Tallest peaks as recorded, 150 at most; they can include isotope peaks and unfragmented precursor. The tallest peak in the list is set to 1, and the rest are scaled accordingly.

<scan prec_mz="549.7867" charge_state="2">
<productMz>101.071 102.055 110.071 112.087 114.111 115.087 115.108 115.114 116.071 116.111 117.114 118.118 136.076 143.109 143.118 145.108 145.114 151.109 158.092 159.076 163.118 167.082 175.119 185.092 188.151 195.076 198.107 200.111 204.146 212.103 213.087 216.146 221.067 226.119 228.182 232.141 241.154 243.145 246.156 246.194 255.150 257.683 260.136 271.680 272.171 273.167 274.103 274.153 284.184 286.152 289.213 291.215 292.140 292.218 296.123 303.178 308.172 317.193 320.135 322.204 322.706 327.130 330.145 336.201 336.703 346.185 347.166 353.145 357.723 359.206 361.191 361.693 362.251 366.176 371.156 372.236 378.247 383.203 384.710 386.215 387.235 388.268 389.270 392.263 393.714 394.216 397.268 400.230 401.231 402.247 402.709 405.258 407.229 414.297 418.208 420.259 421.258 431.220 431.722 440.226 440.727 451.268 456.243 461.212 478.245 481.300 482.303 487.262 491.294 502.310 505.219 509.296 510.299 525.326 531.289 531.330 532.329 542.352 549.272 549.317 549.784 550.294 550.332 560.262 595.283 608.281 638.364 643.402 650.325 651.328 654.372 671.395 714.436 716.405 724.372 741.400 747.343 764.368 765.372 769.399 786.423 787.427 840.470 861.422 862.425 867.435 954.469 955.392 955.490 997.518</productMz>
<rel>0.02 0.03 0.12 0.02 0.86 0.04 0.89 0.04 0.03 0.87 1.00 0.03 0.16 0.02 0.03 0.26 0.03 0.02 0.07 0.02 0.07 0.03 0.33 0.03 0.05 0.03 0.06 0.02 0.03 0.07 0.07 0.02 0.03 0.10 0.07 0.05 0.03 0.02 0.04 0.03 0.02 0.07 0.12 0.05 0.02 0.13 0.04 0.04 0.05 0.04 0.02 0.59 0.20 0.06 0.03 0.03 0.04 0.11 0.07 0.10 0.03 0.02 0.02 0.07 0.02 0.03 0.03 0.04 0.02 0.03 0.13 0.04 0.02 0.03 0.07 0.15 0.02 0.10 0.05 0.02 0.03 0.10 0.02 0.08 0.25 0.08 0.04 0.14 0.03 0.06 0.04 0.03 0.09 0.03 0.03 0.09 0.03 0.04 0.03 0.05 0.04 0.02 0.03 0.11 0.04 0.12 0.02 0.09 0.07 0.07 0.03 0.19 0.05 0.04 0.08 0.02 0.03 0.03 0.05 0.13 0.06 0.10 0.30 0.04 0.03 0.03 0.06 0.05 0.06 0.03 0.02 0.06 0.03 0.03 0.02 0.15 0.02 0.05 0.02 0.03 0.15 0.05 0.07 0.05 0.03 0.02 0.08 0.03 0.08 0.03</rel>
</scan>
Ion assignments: imm E = 102.055 | tag reporter = 114.111 | tag reporter = 115.108 | tag reporter = 115.114 | tag reporter = 116.111 | tag reporter = 117.114 | tag reporter isotope = 118.118 | cleaved tag = 145.108 | a1 = 204.146 | b1 = 232.141 | y1 = 291.215 | y1 isotope = 292.218 | b2 = 346.185 | y2-H2O = 402.247 | y2 = 420.259 | y2 isotope = 421.258 | b3 = 461.212 | y3 = 491.294 | precursor(2+) = 549.784 | b4 = 608.281 | y4 = 638.364 | y6 = 867.435
Possible identities: {"(+144.10)-SNDFAEK(+144.10)": "near certain"}
Modifications: an iTRAQ 4-plex tag on the N-terminus and an iTRAQ 4-plex tag on K7 | Formula: C42[13C]6H75N11[15N]2O16 | Calculated mass: 1097.5597 Da | Precursor mass error: -0.8 ppm | Matched intensity: 41% | Bonds covered: 6 of 6 | Protein: Lysocardiolipin acyltransferase 1 (Lclat1, Q3UN02) | Residues: 177-183 | Protein's organism: Mus musculus

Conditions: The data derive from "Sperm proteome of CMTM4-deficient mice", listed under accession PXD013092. The analysed material came from Mus musculus. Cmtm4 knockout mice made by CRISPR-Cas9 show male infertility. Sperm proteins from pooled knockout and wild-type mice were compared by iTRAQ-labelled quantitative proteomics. Recorded for this sample: material: sperm; itraq mix: Cmtm4 knockout and wild type. Proteolytic enzyme: trypsin. Instrument for these spectra: Q Exactive.